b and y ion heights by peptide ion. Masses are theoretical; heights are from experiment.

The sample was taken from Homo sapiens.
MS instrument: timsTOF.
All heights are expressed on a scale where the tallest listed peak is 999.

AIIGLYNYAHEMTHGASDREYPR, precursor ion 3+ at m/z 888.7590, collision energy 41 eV
355.234 / 560 (b4)
360.693 / 999 (y5 2+)
468.318 / 952 (b5)
525.752 / 934 (y9 2+)
720.379 / 373 (y5)
745.424 / 336 (b7)
807.890 / 616 (b14 2+)
843.376 / 383 (y14 2+)
871.920 / 934 (b16 2+)
1017.448 / 887 (y17 2+)
1098.979 / 458 (y18 2+)
1115.521 / 616 (b20 2+)
1155.521 / 392 (y19 2+)
1184.032 / 504 (y20 2+)
1245.626 / 336 (b11)

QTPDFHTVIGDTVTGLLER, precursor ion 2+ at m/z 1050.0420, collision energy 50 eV
442.193 / 767 (b4)
530.330 / 434 (y4)
587.351 / 818 (y5)
589.262 / 565 (b5)
688.399 / 696 (y6)
726.321 / 737 (b6)
888.515 / 131 (y8)
926.437 / 383 (b8)
1039.521 / 999 (b9)
1060.563 / 939 (y10)
1173.647 / 565 (y11)
1272.716 / 484 (y12)
1373.763 / 383 (y13)
1510.822 / 434 (y14)

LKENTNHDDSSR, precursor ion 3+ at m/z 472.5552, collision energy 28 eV
464.210 / 254 (y4)
466.197 / 491 (y8 2+)
523.218 / 367 (y9 2+)
579.237 / 418 (y5)
587.740 / 999 (y10 2+)
651.787 / 423 (y11 2+)
700.362 / 356 (b6)
931.386 / 401 (y8)
1045.429 / 237 (y9)

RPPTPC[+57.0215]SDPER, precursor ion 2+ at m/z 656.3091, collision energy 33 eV
401.214 / 999 (y3)
452.262 / 440 (b4)
603.273 / 480 (y5)
709.345 / 559 (b6)
796.377 / 68 (b7)
860.357 / 186 (y7)
911.404 / 858 (b8)
1137.499 / 277 (b10)
1155.510 / 243 (y10)

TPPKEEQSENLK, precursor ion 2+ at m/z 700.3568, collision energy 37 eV
374.240 / 715 (y3)
590.314 / 999 (y5)
718.373 / 385 (y6)
976.458 / 165 (y8)
1104.553 / 82 (y9)
1201.606 / 532 (y10)

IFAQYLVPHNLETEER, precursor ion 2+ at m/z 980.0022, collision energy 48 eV
261.160 / 422 (b2)
304.162 / 302 (y2)
332.197 / 401 (b3)
460.255 / 591 (b4)
534.252 / 605 (y4)
623.319 / 999 (b5)
663.294 / 63 (y5)
736.403 / 633 (b6)
776.378 / 415 (y6)
835.471 / 570 (b7)
890.421 / 436 (y7)
1027.480 / 373 (y8)
1069.583 / 520 (b9)
1124.533 / 661 (y9)
1223.601 / 359 (y10)
1336.686 / 436 (y11)
1499.749 / 218 (y12)

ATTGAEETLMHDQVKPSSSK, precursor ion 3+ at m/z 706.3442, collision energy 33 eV
331.161 / 583 (b4)
408.209 / 271 (y4)
505.262 / 411 (y5)
556.788 / 276 (y10 2+)
622.309 / 325 (y11 2+)
633.357 / 384 (y6)
660.284 / 230 (b7)
678.851 / 411 (y12 2+)
729.375 / 534 (y13 2+)
793.896 / 452 (y14 2+)
858.417 / 999 (y15 2+)
893.936 / 344 (y16 2+)
922.446 / 488 (y17 2+)
972.970 / 366 (y18 2+)
975.511 / 154 (y9)
1023.494 / 289 (y19 2+)
1112.569 / 208 (y10)

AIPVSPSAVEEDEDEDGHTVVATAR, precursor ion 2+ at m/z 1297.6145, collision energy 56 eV
468.282 / 524 (b5)
616.378 / 650 (y6)
723.404 / 999 (b8)
911.506 / 184 (y9)
1155.575 / 349 (y11)
1195.584 / 514 (b12)

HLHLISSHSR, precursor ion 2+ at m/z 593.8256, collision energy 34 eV
501.293 / 463 (b4)
573.274 / 999 (y5)
686.358 / 507 (y6)
799.442 / 362 (y7)
936.501 / 333 (y8)

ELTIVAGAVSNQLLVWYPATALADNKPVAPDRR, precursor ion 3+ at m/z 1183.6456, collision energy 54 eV
331.220 / 237 (y2)
446.247 / 590 (y3)
457.266 / 491 (b4)
556.334 / 434 (b5)
627.371 / 540 (b6)
684.393 / 500 (b7)
846.463 / 999 (y16 2+)
1021.034 / 770 (y18 2+)
1070.568 / 254 (y19 2+)
1183.632 / 786 (b12)
1183.653 / 442 (y21 2+)
1546.836 / 221 (y29 2+)

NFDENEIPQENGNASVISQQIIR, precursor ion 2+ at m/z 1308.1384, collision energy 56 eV
401.287 / 999 (y3)
506.188 / 848 (b4)
749.274 / 651 (b6)
857.520 / 620 (y7)
862.358 / 878 (b7)
959.411 / 651 (b8)
1087.469 / 590 (b9)
1216.512 / 802 (b10)

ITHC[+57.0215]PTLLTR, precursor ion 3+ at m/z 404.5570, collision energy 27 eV
276.167 / 345 (y2)
352.198 / 410 (b3)
389.251 / 999 (y3)
499.266 / 732 (y8 2+)
502.335 / 769 (y4)
512.229 / 267 (b4)
519.276 / 193 (b9 2+)
549.790 / 373 (y9 2+)
603.382 / 322 (y5)
609.281 / 400 (b5)
700.435 / 589 (y6)
823.413 / 207 (b7)
860.466 / 543 (y7)

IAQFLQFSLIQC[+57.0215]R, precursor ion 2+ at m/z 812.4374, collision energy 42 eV
313.187 / 353 (b3)
460.255 / 632 (b4)
463.208 / 492 (y3)
573.340 / 419 (b5)
576.292 / 999 (y4)
689.376 / 551 (y5)
701.398 / 301 (b6)
776.408 / 566 (y6)
848.466 / 595 (b7)
923.477 / 220 (y7)
935.499 / 375 (b8)
1048.583 / 162 (b9)
1051.535 / 999 (y8)
1164.619 / 433 (y9)
1311.688 / 169 (y10)
1439.746 / 389 (y11)

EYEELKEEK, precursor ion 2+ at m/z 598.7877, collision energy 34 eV
293.113 / 607 (b2)
551.198 / 999 (b4)
646.377 / 568 (y5)
775.420 / 372 (y6)
792.377 / 519 (b6)
904.462 / 401 (y7)
921.420 / 813 (b7)